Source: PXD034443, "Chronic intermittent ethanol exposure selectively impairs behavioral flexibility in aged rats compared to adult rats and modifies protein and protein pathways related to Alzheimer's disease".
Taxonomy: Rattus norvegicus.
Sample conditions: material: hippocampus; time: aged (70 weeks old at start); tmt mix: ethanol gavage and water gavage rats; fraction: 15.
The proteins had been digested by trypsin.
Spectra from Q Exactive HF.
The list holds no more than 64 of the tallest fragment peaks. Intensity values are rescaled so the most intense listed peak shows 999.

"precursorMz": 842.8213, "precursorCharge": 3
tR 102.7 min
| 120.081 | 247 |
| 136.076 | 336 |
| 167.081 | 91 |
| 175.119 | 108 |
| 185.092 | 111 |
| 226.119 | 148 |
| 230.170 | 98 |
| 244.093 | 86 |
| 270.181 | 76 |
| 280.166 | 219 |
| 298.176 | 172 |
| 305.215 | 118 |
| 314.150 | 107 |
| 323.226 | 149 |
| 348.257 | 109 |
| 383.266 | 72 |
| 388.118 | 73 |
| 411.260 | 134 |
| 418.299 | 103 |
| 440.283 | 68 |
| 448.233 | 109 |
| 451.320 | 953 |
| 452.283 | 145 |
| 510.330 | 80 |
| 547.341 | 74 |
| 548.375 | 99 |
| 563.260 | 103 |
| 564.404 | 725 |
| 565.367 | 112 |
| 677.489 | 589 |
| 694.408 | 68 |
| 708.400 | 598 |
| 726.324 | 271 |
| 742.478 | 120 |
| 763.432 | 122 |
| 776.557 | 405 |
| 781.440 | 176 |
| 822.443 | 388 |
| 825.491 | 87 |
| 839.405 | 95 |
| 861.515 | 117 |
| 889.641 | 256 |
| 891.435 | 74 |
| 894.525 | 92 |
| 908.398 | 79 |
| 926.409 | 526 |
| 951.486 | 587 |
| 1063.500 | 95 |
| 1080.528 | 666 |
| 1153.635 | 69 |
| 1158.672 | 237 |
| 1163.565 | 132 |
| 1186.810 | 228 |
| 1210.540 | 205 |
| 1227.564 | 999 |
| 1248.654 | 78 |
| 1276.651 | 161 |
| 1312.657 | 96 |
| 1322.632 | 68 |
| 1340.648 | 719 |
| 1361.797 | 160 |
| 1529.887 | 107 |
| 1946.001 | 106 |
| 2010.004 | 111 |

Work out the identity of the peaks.
* 120.08 = immonium F
* 167.08 = internal PS-H2O
* 185.09 = internal PS
* 244.09 = internal NE
* 280.17 = internal LPS-H2O
* 298.18 = internal LPS
* 305.22 = whole tag
* 411.26 = internal LPSI
* 451.32 = y(1)
* 452.28 = b(1)
* 510.33 = internal PSILV
* 564.40 = y(2)
* 677.49 = y(3)
* 708.40 = b(4)
* 776.56 = y(4)
* 822.44 = b(5)
* 889.64 = y(5)
* 951.49 = b(6)
* 1063.50 = b(7)-NH3
* 1080.53 = b(7)
* 1163.57 = b(8)-CH4SO
* 1186.81 = y(8)
* 1210.54 = b(8)-NH3
* 1227.56 = b(8)
* 1276.65 = b(9)-CH4SO
* 1312.66 = a(9)
* 1322.63 = b(9)-H2O
* 1340.65 = b(9)

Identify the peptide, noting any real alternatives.
- (+304.21)-FGAQNEEM(+15.99)LPSILVLLK(+304.21) (prob. 99%)

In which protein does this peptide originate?
Coatomer subunit gamma-1 (Copg1, Q4AEF8), residues 498 to 514.

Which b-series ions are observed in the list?
b1, b4, b5, b6, b7, b8 and b9.

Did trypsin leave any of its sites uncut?
None present.